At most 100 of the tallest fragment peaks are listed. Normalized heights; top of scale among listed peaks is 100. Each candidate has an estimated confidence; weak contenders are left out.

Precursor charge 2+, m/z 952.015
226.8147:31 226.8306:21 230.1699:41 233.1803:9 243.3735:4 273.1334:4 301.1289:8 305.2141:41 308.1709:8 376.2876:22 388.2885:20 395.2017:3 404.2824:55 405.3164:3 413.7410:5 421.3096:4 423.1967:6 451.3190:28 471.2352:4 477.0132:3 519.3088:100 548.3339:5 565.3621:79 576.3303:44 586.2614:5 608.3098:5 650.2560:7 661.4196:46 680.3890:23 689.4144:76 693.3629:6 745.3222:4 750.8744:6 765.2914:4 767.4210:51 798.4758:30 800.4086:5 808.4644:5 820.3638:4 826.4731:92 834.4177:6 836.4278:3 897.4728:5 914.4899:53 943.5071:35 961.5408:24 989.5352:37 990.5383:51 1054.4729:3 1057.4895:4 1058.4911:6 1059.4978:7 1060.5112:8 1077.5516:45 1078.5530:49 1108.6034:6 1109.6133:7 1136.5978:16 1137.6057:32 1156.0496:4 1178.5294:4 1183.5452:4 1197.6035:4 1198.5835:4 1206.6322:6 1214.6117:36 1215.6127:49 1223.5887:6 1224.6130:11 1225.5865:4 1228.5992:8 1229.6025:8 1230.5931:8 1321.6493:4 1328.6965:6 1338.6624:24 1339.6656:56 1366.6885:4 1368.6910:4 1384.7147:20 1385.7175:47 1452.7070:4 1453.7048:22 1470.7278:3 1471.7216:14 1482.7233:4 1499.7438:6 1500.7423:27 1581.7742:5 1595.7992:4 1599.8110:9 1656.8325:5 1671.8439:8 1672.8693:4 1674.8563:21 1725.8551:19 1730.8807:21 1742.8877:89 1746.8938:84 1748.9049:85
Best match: [+304.2071]-VDGLHYFSDNK[+304.2071] (secure, 99%)
Mods: a TMTpro tag on the N-terminus and a TMTpro tag on K11
Chemical formula: C74[13C]14H133N17[15N]4O25
Calculated monoisotopic mass: 1902.0133 Da
Share of listed intensity explained: 55%
Observed mass: 1902.015 Da
Residues whose order the peaks leave open: none
Peak labels:
519.3088	b2
826.4731	b5
565.3621	y2
689.4144	b4
404.2824	b1
914.4899	y5
767.4210	y4
1215.6127	y7 isotope
1078.5530	y6 isotope
661.4196	a4
1077.5516	y6
576.3303	b3
305.2141	tag ion
989.5352	b6
1214.6117	y7
943.5071	precursor-NH3^2
798.4758	a5
451.3190	y1
961.5408	a6
1338.6624	b9
680.3890	y3
376.2876	a1
1384.7147	y9
1136.5978	b7
308.1709	internal-GLH
301.1289	internal-HY
1109.6133	a7 isotope
423.1967	internal-DGLH
1499.7438	y10
1108.6034	a7
808.4644	b5-H2O
413.7410	b5^2
548.3339	a3
471.2352	internal-GLHY
1482.7233	y10-NH3
1452.7070	b10
273.1334	internal-HY-CO

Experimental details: Digest: trypsin. Acquisition instrument: Orbitrap Fusion Lumos.